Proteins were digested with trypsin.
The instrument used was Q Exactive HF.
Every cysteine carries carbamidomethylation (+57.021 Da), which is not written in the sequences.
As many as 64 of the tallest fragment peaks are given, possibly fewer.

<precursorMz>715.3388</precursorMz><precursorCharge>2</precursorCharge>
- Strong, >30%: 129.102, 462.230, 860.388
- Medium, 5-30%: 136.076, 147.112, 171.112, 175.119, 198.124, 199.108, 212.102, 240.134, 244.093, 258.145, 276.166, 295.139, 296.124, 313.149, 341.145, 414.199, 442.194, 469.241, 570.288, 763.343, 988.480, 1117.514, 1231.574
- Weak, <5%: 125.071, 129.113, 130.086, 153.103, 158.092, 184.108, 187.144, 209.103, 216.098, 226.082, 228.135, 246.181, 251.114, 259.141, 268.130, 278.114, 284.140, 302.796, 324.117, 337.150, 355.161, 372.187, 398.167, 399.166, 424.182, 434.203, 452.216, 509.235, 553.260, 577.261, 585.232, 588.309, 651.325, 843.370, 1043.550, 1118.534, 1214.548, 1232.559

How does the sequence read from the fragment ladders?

The uncharged mass of the precursor at m/z 715.3388 (2+) is 1428.663 Da.

y ions read from the C-terminal end; the starting point is water plus a proton (19.018):
y1 175.119: +156.101 = R
y2 276.166: +101.047 = T
y? 462.230: +186.064 = tentatively W, or A + D, or E + G, order unknown
y? 577.261: +115.031 = D
y? 763.343: +186.082 = W
y? 860.388: +97.045 = P
y? 988.480: +128.092 = K
y? 1231.574: +243.094 = tentatively D + Q, or E + N, or G + W, order unknown
From the final y ion to the full peptide (MH+): 198.10 = tentatively P + T, order unknown

In the b series, reading runs from the N-terminus and begins at a proton (1.007):
b2 199.108: +198.101 = tentatively P + T, order unknown
b3 313.149: +114.041 = N
b4 442.194: +129.045 = E
b5 570.288: +128.094 = K

Partial sequence: (198.101 Da)NEKPWD(186.064 Da)TR.

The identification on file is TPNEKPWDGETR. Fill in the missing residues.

The gap of 198.101 is TP, calculated 198.100.
The gap of 186.064 is GE, calculated 186.064.
Whole peptide: calculated 1428.663 Da, measured 1428.663.

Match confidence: 99%
Fragment annotation: 860.388 y7 | 462.230 y4 | 276.166 y2 | 175.119 y1 | 171.112 a2 | 341.145 int(PNE) | 199.108 b2 | 212.102 int(PN) | 442.194 b4 | 240.134 int(EK-H2O) | 988.480 y8 | 313.149 b3 | 414.199 a4 | 295.139 b3-H2O | 244.093 int(NE) | 763.343 y6 | 469.241 int(PNEK) | 1231.574 y10 | 570.288 b5 | 296.124 b3-NH3 | 258.145 int(EK) | 259.141 y2-NH3 | 226.082 int(NE-H2O) | 843.370 y7-NH3 | 284.140 int(PW) | 216.098 int(NE-CO) | 577.261 y5 | 1214.548 y10-NH3 | 399.166 int(PWD) | 372.187 int(NEK) | 158.092 y1-NH3 | 553.260 b5-NH3 | 129.113 Imm-R | 184.108 int(PN-CO) | 585.232 int(PWDGE) | 424.182 b4-H2O